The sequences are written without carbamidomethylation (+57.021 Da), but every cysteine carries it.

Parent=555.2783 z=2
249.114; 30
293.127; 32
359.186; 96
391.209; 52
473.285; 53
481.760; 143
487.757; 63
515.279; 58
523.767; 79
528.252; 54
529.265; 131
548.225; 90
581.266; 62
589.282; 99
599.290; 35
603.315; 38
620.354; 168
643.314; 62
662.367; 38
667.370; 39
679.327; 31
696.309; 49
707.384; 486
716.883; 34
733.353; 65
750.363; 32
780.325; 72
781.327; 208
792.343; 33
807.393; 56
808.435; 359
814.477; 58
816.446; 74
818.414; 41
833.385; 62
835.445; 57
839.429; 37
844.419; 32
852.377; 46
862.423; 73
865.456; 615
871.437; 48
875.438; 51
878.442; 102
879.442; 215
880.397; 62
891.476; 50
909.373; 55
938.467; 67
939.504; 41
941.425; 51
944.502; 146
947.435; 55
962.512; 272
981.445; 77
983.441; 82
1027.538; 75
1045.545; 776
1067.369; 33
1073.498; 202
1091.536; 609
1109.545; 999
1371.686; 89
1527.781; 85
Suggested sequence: M[Oxidation]PGTSFLQGR
Conf.: very strong
Theoretical neutral mass: 1108.5335 Da; Cleavages seen: 6 of 9; Order not shown by the fragments: L7-R10
Fragment assignments: parent at 1109.545, y8 at 865.456, y6 at 707.384, y7 at 808.435, y9 at 962.512, y5 at 620.354, y9-H2O at 944.502, y9 2+ at 481.760, y4 at 473.285, b9-CH4SO at 871.437, internal-PGTSFL at 603.315

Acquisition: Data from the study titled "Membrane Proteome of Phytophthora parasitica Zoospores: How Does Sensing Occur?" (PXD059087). Sample species: Phytophthora nicotianae. Recorded for this sample: material: zoospore flagella membrane fraction; time: zoospore stage; medium: V8 liquid medium, then 2% water agar for 7 days, zoospores released in water; extract: membrane-enriched (Mem-PER), SDS-PAGE gel band in-gel tryptic digest. The protease here was trypsin. Source instrument: timsTOF Pro.